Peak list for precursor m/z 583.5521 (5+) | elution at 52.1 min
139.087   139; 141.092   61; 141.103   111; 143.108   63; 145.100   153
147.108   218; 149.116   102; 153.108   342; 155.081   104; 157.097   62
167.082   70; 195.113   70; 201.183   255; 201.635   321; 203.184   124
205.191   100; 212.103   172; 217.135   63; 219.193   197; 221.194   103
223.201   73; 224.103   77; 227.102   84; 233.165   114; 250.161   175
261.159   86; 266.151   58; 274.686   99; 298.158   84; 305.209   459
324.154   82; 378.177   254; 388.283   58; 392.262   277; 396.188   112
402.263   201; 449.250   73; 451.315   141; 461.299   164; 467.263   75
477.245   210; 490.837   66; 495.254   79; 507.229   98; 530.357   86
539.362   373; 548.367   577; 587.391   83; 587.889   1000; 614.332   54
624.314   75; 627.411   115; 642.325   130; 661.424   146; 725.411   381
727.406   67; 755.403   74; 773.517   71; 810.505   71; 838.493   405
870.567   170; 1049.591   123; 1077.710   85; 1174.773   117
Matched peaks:
- 451.315: y1
- 548.367: y2
- 274.686: y2++
- 490.837: y3++
- 1077.710: y4
- 539.362: y4++
- 1174.773: y5
- 587.889: y5++
- 392.262: y5+++
- 661.424: y6++
- 402.263: b1
- 725.411: b4
- 838.493: b5
- 1049.591: b8
- 530.357: y2-H2O
- 212.103: internal PGG
- 324.154: internal PPE
- 396.188: internal PGGPS
- 495.254: internal PGGPSV
- 627.411: internal PPK[iTRAQ8plex]
- 305.209: whole tag
Proposed peptide: [iTRAQ8plex]-PPPELPGGPSVFIFPPK[iTRAQ8plex]PK[iTRAQ8plex] (very strong)
Formula: C120[13C]21H221N30[15N]3O32
Explained intensity: 50%
Backbone bonds with an ion: 10 of 18
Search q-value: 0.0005
Precursor neutral mass: 2912.724 Da
Cleavage: one end was not made by the enzyme
Residues whose order the peaks leave open: P2-E4, P6-G8, P9-I13

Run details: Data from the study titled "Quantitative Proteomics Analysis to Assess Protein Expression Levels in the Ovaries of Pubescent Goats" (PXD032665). Organism of origin: Capra hircus. Conditions of this sample: strain: Anhui white goat; material: ovary; itraq mix: prepubertal and pubertal ovaries. The protease here was trypsin. What were the spectra measured on? Q Exactive HF.